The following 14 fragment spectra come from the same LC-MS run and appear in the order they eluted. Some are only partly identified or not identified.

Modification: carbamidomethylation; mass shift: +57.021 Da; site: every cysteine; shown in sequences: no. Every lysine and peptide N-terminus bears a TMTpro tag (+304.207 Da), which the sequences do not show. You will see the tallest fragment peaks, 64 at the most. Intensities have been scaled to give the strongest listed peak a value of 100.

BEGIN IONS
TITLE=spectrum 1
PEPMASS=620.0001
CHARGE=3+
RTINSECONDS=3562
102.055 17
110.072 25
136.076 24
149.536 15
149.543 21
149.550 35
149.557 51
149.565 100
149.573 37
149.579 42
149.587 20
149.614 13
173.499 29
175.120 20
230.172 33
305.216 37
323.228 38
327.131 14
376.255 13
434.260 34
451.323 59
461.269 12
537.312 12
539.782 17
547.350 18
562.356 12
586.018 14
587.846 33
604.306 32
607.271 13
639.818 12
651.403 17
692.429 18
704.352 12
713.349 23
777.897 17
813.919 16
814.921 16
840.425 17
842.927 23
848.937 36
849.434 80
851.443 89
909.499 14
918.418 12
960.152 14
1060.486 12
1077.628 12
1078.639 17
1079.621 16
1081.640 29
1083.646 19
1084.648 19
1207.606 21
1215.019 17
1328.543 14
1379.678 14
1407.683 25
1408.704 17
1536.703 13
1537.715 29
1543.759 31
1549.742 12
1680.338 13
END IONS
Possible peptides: {"VREMEEEAEK": "90%"}
Mods: only the fixed ones
Mass error: -0.8 ppm
Intensity explained: 17%
What each peak is: {"imm. E": 102.06, "whole tag": 305.22, "y1": 451.32, "b6 2+": 539.78, "y2-H2O": 562.36, "b7 2+": 604.31, "b8 2+": 639.82, "y3": 651.40, "b9 2+": 704.35, "y5": 909.50, "b7": 1207.61, "b9": 1407.68}

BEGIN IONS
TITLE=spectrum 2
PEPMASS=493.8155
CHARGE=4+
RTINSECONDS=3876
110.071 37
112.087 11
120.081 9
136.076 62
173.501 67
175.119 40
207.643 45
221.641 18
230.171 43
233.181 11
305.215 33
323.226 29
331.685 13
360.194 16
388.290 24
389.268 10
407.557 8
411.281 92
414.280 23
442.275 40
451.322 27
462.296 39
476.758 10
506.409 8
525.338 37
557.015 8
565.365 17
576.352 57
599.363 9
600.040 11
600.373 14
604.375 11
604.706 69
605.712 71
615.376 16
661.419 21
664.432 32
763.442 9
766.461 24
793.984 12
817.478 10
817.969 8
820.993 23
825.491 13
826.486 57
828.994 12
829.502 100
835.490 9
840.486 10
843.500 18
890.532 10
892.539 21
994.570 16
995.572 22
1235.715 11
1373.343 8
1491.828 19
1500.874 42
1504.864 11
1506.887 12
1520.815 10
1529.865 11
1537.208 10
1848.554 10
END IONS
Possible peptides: {"KADIDLTKR": "50%"}
What each peak is: {"imm. R-NH3": 112.09, "y1": 175.12, "whole tag": 305.22, "y4 2+": 411.28, "b3 2+": 462.30, "y6 2+": 525.34, "b5 2+": 576.35}

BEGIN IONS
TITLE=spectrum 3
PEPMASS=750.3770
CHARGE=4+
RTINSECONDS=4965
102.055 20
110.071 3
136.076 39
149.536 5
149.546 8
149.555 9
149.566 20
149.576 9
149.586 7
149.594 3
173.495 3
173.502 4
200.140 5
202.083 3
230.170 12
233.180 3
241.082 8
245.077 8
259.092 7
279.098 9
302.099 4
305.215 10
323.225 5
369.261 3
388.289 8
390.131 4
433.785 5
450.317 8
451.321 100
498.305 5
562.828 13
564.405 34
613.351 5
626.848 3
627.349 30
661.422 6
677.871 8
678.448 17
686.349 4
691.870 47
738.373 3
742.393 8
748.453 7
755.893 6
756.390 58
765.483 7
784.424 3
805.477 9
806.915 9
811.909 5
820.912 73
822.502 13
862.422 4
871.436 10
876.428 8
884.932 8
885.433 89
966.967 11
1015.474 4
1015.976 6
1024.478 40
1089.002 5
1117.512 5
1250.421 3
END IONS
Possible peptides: {"KEEEEEEEEYDEGSNLK": "99%"}
Mods: only the fixed ones
Mass error: +1.0 ppm
Intensity explained: 79%
From protein: Malectin (Mlec, Q6ZQI3)
What each peak is: {"imm. E": 102.06, "imm. Y": 136.08, "internal SN": 202.08, "internal EE-H2O": 241.08, "internal DE": 245.08, "internal EE": 259.09, "internal YD": 279.10, "internal DEG": 302.10, "whole tag": 305.22, "b1 2+": 369.26, "b2 2+": 433.79, "y1": 451.32, "b3 2+": 498.31, "b4 2+": 562.83, "y2": 564.41, "b5 2+": 627.35, "y3-NH3": 661.42, "y3": 678.45, "b6 2+": 691.87, "y4-NH3": 748.45, "b7 2+": 756.39, "y4": 765.48, "y5-NH3": 805.48, "b8-H2O 2+": 811.91, "b8 2+": 820.91, "y5": 822.50, "b9-H2O 2+": 876.43, "b9 2+": 885.43, "b10 2+": 966.97, "b11-H2O 2+": 1015.47, "b11-H2O 2+ isotope": 1015.98, "b11 2+": 1024.48, "b12 2+": 1089.00, "b13 2+": 1117.51}

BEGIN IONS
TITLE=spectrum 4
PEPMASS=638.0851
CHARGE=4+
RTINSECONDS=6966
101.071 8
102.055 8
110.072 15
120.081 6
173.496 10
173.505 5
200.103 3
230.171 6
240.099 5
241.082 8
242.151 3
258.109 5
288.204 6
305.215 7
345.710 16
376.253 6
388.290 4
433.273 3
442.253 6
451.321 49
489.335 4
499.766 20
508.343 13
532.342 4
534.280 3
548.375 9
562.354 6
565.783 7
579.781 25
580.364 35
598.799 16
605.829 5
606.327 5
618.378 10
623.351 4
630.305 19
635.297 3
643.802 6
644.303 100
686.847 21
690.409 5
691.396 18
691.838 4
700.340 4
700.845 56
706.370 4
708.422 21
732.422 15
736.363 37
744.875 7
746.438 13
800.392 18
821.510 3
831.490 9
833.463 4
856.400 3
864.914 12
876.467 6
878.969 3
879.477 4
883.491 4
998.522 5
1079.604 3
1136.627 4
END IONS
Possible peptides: {"ALEQHDCEIAQEIQEK": "99%"}
Mods: only the fixed ones
Mass error: +1.0 ppm
Intensity explained: 71%
From protein: Coiled-coil domain-containing protein 50 (Ccdc50, Q810U5)
What each peak is: {"imm. Q": 101.07, "imm. E": 102.06, "imm. H": 110.07, "internal AQ": 200.10, "internal EQ-H2O": 240.10, "internal IQ": 242.15, "internal EQ": 258.11, "whole tag": 305.22, "y3-H2O 2+": 345.71, "b1": 376.25, "b5 2+": 442.25, "y1": 451.32, "b2": 489.34, "b6 2+": 499.77, "y2-H2O": 562.35, "b7 2+": 579.78, "y2": 580.36, "b3": 618.38, "y8-NH3 2+": 623.35, "b8-H2O 2+": 635.30, "b8 2+": 644.30, "y3-H2O": 690.41, "y3-NH3": 691.40, "b9-H2O 2+": 691.84, "b9 2+": 700.85, "y3": 708.42, "b10 2+": 736.36, "b4": 746.44, "b11 2+": 800.39, "y4": 821.51, "b12-NH3 2+": 856.40, "b12 2+": 864.91, "b5": 883.49, "b6": 998.52}

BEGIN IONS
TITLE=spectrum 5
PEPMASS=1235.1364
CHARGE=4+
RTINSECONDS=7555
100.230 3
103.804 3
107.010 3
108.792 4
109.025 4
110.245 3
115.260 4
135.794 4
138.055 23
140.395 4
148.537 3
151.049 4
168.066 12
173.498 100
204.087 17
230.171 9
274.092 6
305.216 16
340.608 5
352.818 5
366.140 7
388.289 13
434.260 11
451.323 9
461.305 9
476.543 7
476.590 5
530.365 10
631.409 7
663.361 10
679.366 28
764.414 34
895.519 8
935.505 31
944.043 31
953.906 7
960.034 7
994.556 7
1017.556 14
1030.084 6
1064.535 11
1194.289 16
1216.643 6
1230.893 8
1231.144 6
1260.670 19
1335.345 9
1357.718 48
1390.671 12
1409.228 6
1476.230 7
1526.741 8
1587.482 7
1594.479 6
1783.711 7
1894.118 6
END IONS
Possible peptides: {"ETQTPVTAQPKEDEEEEDDVATPKPPVEPEEEK": "99%"}
Mods: only the fixed ones
Mass error: -3.7 ppm
Intensity explained: 52%
From protein: Cytoplasmic dynein 1 intermediate chain 2 (Dync1i2, O88487)
What each peak is: {"whole tag": 305.22, "b1": 434.26, "y1": 451.32, "internal PK": 530.37, "internal TPK": 631.41, "b3": 663.36, "y9 2+": 679.37, "b4": 764.41, "b11 2+": 895.52, "y5": 935.51, "y11 2+": 944.04, "b12 2+": 960.03, "y12 2+": 994.56, "b13 2+": 1017.56, "y13 2+": 1030.08, "y6": 1064.54, "b24 3+": 1194.29, "p-NH3 4+": 1230.89, "p-NH3 4+ isotope": 1231.14, "b9": 1260.67, "b10": 1357.72, "b19 2+": 1390.67}

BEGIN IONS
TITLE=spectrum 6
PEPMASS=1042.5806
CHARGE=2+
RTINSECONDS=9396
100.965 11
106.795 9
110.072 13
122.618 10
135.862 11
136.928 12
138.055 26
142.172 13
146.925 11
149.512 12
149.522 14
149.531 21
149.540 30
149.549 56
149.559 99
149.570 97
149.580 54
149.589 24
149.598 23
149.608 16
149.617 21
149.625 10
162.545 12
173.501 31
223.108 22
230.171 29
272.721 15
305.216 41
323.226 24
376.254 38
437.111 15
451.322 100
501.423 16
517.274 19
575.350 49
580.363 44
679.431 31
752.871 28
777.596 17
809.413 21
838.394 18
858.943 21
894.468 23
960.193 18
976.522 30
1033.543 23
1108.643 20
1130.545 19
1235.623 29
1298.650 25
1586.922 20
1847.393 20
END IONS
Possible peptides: {"AAQLCGAGMAAVVEK": "99%"}
Mods: only the fixed ones
Mass error: +2.5 ppm
Intensity explained: 29%
From protein: Hexokinase-1 (Hk1, P17710)
What each peak is: {"whole tag": 305.22, "b1": 376.25, "y1": 451.32, "b3": 575.35, "y2": 580.36, "y3": 679.43, "b7": 976.52, "b8": 1033.54, "y8": 1108.64, "b10": 1235.62}

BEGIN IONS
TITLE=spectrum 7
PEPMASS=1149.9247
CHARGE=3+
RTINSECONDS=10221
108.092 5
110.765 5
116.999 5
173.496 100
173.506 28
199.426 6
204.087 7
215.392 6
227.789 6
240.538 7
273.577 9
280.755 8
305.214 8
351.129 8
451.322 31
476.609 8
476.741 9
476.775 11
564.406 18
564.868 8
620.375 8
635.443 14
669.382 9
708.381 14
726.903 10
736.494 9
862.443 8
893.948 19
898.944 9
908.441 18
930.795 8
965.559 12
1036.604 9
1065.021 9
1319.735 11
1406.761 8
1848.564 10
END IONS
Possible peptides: {"KLEENDDDSCLNSPWADNTALK": "90%"}
Mods: only the fixed ones
Mass error: +2.2 ppm
Intensity explained: 33%
From protein: Cilia- and flagella-associated protein 298 (Cfap298, Q8BL95)
What each peak is: {"whole tag": 305.21, "y1": 451.32, "y2": 564.41, "y3": 635.44, "b6 2+": 669.38, "b7 2+": 726.90, "y4": 736.49, "b10-H2O 2+": 898.94, "y6": 965.56, "y7": 1036.60, "b13 2+": 1065.02, "y9": 1319.74, "y10": 1406.76}

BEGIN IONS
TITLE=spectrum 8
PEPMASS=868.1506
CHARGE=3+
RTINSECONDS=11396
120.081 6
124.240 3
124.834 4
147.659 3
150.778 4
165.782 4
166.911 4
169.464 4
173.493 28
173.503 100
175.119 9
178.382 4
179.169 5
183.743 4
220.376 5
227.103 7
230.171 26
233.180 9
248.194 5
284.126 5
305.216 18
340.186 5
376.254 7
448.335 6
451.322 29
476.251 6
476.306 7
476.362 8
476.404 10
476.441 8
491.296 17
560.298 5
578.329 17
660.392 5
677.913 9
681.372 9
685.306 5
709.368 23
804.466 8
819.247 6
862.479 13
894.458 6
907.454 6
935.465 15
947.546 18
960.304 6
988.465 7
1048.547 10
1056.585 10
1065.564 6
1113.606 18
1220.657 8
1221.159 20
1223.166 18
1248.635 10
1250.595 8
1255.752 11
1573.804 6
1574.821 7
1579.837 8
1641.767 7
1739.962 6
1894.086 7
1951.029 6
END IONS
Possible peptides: {"WSMPELAEVEENKK": "99%"}
Mods: only the fixed ones
Mass error: +0.2 ppm
Intensity explained: 32%
From protein: Chromodomain-helicase-DNA-binding protein 4 (Chd4, Q6PDQ2)
What each peak is: {"whole tag": 305.22, "internal PEL": 340.19, "y1": 451.32, "b1": 491.30, "b2": 578.33, "y6 2+": 677.91, "a3": 681.37, "b3": 709.37, "p-NH3 3+": 862.48, "b5": 935.47, "y11 2+": 947.55, "b6": 1048.55, "y13 2+": 1056.59, "b8": 1248.64, "y5": 1255.75, "y11": 1894.09}

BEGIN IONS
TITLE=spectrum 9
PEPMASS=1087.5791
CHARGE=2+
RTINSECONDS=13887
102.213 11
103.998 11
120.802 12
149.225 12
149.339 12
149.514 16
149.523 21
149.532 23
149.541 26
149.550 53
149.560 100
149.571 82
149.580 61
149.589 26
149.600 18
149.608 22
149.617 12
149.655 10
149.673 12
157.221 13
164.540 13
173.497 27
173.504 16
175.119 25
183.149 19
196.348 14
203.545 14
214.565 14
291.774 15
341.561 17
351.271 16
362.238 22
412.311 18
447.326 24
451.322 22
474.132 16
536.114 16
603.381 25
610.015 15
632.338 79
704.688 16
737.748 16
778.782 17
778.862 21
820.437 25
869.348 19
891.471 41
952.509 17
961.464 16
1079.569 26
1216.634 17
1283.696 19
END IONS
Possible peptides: {"GLQCGAPLNLVDLAGSER": "90%"}
Mods: only the fixed ones
Mass error: -2.3 ppm
Intensity explained: 21%
What each peak is: {"y1": 175.12, "b1": 362.24, "a2": 447.33, "b3": 603.38, "y6": 632.34, "b5": 820.44, "b6": 891.47, "y12": 1283.70}

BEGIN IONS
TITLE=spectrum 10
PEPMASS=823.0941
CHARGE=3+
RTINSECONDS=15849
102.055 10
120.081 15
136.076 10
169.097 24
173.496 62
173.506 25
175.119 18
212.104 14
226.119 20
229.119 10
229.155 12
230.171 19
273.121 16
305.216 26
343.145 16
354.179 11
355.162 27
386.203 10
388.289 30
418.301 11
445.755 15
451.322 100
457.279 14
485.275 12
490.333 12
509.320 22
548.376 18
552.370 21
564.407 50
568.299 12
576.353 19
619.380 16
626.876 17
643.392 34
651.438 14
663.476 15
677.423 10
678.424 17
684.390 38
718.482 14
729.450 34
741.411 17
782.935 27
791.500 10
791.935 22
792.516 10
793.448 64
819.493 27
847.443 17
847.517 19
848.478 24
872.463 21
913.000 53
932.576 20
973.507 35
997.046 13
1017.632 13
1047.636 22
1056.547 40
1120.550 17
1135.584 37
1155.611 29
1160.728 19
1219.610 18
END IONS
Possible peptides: {"M[Oxidation]LLDPMGGIVM[Oxidation]TNDGNAILR": "90%"}
Mods: oxidation on M1 and oxidation on M11
Mass error: -0.0 ppm
Intensity explained: 27%
From protein: T-complex protein 1 subunit gamma (Cct3, P80318)
What each peak is: {"y1": 175.12, "whole tag": 305.22, "y6": 643.39, "b3": 678.42, "b4-CH4SO": 729.45, "b4": 793.45, "y8": 872.46, "y9": 973.51, "y10-CH4SO": 1056.55, "y10": 1120.55, "b8": 1135.58, "y11-CH4SO": 1155.61, "y11": 1219.61}

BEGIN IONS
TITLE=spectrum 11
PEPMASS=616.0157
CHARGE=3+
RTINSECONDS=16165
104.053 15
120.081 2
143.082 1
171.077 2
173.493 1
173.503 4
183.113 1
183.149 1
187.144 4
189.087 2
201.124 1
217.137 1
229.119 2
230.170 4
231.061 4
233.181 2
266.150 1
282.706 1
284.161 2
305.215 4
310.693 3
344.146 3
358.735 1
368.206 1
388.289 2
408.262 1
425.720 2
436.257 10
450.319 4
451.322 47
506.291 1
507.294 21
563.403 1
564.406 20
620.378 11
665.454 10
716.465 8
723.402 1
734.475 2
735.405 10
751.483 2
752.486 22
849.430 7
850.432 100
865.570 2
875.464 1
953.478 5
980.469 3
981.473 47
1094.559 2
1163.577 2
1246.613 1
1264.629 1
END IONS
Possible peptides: {"MALDDMISTLK": "99%"}
Mods: only the fixed ones
Mass error: +0.9 ppm
Intensity explained: 85%
From protein: T-complex protein 1 subunit gamma (Cct3, P80318)
What each peak is: {"imm. M": 104.05, "internal ST-H2O": 171.08, "internal IS-H2O": 183.11, "internal ST": 189.09, "internal IS": 201.12, "internal LD": 229.12, "internal DD": 231.06, "y2 2+": 282.71, "whole tag": 305.22, "internal LDD": 344.15, "a1": 408.26, "b1": 436.26, "y1": 451.32, "b2": 507.29, "y2": 564.41, "b3": 620.38, "y3": 665.45, "y4-H2O": 734.48, "b4": 735.41, "y4": 752.49, "b5": 850.43, "y5": 865.57, "a6": 953.48, "b6": 981.47, "b7": 1094.56, "b8-H2O": 1163.58, "b9-H2O": 1264.63}

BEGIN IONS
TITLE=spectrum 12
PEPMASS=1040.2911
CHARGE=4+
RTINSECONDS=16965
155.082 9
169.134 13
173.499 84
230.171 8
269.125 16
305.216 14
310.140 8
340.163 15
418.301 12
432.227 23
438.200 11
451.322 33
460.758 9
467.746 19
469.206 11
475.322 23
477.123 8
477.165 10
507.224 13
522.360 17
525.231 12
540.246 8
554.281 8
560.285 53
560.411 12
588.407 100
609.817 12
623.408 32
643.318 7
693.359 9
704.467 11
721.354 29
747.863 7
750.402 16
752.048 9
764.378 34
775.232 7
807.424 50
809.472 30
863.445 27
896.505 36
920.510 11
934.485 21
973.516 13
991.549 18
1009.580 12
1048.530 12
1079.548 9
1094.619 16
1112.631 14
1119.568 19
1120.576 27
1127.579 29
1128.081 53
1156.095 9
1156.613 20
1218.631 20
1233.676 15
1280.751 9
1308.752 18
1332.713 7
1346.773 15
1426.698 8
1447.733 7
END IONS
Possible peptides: {"LGLPPGEGSPVPGNAEAGPPDPDESAVLLEAIGPVHQNR": "90%"}
Mods: only the fixed ones
Mass error: -0.0 ppm
Intensity explained: 42%
From protein: Phostensin (Ppp1r18, Q8BQ30)
What each peak is: {"internal PGN": 269.13, "whole tag": 305.22, "internal PPD": 310.14, "internal PGNA": 340.16, "b1": 418.30, "internal PPGEG": 438.20, "y8 2+": 460.76, "internal PGNAE": 469.21, "b2": 475.32, "internal PPGEGS": 525.23, "internal PGNAEA": 540.25, "y4": 554.28, "a3": 560.41, "b3": 588.41, "y6": 750.40, "y21 3+": 752.05, "y7": 807.42, "y8": 920.51, "y9": 991.55, "b9-H2O": 1094.62, "b9": 1112.63, "y21 2+": 1127.58, "y21 2+ isotope": 1128.08, "y22 2+": 1156.10, "y11": 1233.68, "a11": 1280.75, "b11": 1308.75}
Likely interfering peptide: AEGSDVANAVLDGADCIM[Oxidation]LSGETAK, 3+, precursor 1040.19. Ions: y1 451.32, y2 522.36, y3 623.41, b5 764.38, y5 809.47, b6 863.45, y6 896.51, b7 934.49, b8 1048.53, b9 1119.57, b10 1218.63

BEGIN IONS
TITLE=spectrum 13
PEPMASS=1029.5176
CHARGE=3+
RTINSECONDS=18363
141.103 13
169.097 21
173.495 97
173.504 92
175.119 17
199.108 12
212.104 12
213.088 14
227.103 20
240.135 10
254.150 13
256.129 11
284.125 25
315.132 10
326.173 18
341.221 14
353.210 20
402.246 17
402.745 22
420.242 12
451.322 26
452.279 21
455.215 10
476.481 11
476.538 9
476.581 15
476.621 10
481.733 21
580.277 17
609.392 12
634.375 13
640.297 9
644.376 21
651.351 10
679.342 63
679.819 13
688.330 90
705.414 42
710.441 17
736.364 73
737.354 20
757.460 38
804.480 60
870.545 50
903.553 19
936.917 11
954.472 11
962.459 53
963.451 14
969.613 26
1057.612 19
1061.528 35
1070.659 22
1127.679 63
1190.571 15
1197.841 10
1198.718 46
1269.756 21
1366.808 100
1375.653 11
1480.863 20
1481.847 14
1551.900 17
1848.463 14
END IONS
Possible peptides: {"DCVGPEVENACANPAAGTVILLENLR": "90%"}
Mods: only the fixed ones
Mass error: -6.1 ppm
Intensity explained: 55%
From protein: Phosphoglycerate kinase 1 (Pgk1, P09411)
What each peak is: {"internal PA-CO": 141.10, "internal PA": 169.10, "y1": 175.12, "internal PE-CO": 199.11, "internal NP": 212.10, "internal PE": 227.10, "internal PAA": 240.14, "internal VGP": 254.15, "internal GPE": 284.13, "internal ENA": 315.13, "internal PEV": 326.17, "y3": 402.25, "b1": 420.24, "internal PEVE": 455.22, "b2": 580.28, "internal PEVENA": 640.30, "y5": 644.38, "a3": 651.35, "b3": 679.34, "b4": 736.36, "y6": 757.46, "y7": 870.55, "b6": 962.46, "y8": 969.61, "b7": 1061.53, "y9": 1070.66, "y10": 1127.68, "b8": 1190.57, "y11": 1198.72, "y12": 1269.76, "y13": 1366.81, "b10": 1375.65, "y14": 1480.86, "y15": 1551.90}

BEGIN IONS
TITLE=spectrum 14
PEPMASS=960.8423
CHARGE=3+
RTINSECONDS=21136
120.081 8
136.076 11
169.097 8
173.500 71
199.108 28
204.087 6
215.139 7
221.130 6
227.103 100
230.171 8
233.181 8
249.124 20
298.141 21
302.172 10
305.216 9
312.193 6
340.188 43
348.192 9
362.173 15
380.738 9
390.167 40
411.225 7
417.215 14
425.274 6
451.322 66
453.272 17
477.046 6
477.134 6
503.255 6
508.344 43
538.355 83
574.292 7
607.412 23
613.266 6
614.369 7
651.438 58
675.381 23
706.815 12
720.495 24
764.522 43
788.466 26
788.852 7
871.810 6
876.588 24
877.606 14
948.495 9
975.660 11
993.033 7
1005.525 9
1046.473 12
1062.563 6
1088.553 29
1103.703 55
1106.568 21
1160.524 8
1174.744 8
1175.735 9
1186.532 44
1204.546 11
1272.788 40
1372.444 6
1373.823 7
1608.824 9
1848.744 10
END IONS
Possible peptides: {"TWT[Phospho]LCGTPEYLAPEIILSK": "90%", "T[Phospho]WTLCGTPEYLAPEIILSK": "10%"}
Same sequence; the site is what is uncertain.
Mods: phosphorylation on T3
Mass error: +0.3 ppm
Intensity explained: 51%
What each peak is, taking the likeliest candidate: {"imm. Y": 136.08, "internal APE": 298.14, "whole tag": 305.22, "internal PEI": 340.19, "internal YLA": 348.19, "internal PEY": 390.17, "internal LAPE": 411.23, "y1": 451.32, "internal PEII": 453.27, "internal PEYL": 503.26, "y2": 538.36, "internal PEYLA": 574.29, "y3": 651.44, "b3-H3PO4": 675.38, "y4": 764.52, "b4-H3PO4": 788.47, "y5": 877.61, "b5-H3PO4": 948.50, "b6-H3PO4": 1005.53, "b5": 1046.47, "y7": 1103.70, "b7-H3PO4": 1106.57, "y8": 1174.74, "b7-H2O": 1186.53, "b7": 1204.55, "b11-H3PO4": 1608.82}

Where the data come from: Sample: Mus musculus. Digestion of the proteins employed trypsin. Fragmentation: HCD; instrument: Orbitrap Fusion.